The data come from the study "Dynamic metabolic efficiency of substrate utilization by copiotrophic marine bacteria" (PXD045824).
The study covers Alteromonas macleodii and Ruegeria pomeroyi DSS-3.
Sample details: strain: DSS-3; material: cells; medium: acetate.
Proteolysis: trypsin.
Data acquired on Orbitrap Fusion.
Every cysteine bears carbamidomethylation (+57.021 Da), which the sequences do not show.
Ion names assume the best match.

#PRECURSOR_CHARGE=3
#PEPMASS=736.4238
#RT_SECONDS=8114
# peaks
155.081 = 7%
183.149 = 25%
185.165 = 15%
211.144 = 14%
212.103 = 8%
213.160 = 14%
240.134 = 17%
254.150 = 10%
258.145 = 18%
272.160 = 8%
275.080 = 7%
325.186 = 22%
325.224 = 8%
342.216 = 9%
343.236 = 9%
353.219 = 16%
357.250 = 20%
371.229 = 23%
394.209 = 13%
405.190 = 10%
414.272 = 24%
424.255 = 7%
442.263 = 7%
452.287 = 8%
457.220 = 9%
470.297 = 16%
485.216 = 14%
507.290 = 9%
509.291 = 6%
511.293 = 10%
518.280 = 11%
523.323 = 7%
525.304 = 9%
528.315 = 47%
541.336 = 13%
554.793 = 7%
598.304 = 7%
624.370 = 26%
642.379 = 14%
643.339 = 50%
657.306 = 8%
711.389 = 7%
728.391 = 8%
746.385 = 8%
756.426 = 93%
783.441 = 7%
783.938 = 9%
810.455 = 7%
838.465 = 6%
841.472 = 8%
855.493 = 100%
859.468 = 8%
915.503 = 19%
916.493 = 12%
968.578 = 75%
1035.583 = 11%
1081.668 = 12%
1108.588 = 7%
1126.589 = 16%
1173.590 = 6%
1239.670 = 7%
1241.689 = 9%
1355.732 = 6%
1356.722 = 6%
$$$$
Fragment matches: 155.081 [int(GP)], 183.149 [int(PL-CO)], 185.165 [int(LV-CO)], 211.144 [int(PL)], 213.160 [int(LV)], 240.134 [b3-H2O], 254.150 [int(GTL-H2O)], 258.145 [b3], 272.160 [int(GTL)], 275.080 [int(NC)], 325.186 [int(PLN)], 343.236 [a4], 353.219 [b4-H2O], 357.250 [y3], 371.229 [b4], 414.272 [y4], 452.287 [b5-H2O], 470.297 [b5], 485.216 [int(PLNC)], 511.293 [y5-NH3], 523.323 [b6-H2O], 528.315 [y5], 541.336 [b6], 598.304 [int(PLNCL)], 624.370 [b7-H2O], 642.379 [b7], 643.339 [y6], 711.389 [int(PLNCLL)], 756.426 [y7], 783.441 [y14 2+], 783.938 [y14 2+ iso1], 838.465 [y8-NH3], 855.493 [y8], 968.578 [y9], 1081.668 [y10], 1108.588 [b11-H2O], 1126.589 [b11], 1239.670 [b12], 1241.689 [y11], 1355.732 [y12]
Plausible peptides:
- VGTLVATPLNCLLVLDNGPIK (0.90)
Modifications: only the fixed ones
Theoretical neutral mass: 2206.2395 Da
Precursor mass error: +4.5 ppm
Share of listed intensity explained: 79%
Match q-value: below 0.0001
Protein match: ABC transporter, periplasmic substrate-binding protein (SPO0050, Q5LWK7)
Residues: 131-151
Species: Ruegeria pomeroyi
Observed mass: 2206.250 Da
Order taken from the database: V1-T3, P8-L9, P19-K21